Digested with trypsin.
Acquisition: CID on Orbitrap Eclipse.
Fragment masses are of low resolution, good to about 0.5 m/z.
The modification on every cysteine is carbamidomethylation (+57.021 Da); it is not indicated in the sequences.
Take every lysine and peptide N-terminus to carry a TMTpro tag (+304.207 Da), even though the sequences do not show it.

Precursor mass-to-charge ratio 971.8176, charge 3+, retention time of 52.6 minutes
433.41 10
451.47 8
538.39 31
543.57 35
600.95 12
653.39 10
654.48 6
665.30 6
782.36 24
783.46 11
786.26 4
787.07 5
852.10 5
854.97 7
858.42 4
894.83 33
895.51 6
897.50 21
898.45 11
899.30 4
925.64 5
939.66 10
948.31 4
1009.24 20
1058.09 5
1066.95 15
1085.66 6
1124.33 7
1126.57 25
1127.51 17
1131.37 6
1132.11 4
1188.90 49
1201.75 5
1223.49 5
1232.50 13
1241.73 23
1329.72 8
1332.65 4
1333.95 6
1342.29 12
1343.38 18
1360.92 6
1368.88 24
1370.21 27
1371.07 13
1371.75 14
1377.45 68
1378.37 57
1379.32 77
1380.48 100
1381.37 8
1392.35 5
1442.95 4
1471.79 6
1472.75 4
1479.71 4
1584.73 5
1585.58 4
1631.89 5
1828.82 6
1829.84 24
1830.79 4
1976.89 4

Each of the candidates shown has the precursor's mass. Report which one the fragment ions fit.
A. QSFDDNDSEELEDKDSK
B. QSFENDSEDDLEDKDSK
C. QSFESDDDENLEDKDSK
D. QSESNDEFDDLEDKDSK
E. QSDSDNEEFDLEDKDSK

Candidate A: QSFDDNDSEELEDKDSK.

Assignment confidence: almost certain, 99%
Peak assignments: 1188.90 (b15^2+); 543.57 (y4^2+); 894.83 (y10^2+); 538.39 (y2); 1126.57 (b7); 782.36 (b4); 897.50 (b5); 1009.24 (y12^2+); 1127.51 (b7 M+1); 1066.95 (y13^2+); 600.95 (y5^2+); 898.45 (b5 M+1); 783.46 (b4 M+1); 433.41 (b1 or y1-H2O); 653.39 (y3); 1329.72 (y6); 451.47 (y1); 1124.33 (y14^2+); 1131.37 (b14^2+); 1085.66 (y4); 1828.82 (b13); 1471.79 (b10); 1584.73 (b11); 1442.95 (y7); 1472.75 (b10 M+1); 1585.58 (b11 M+1)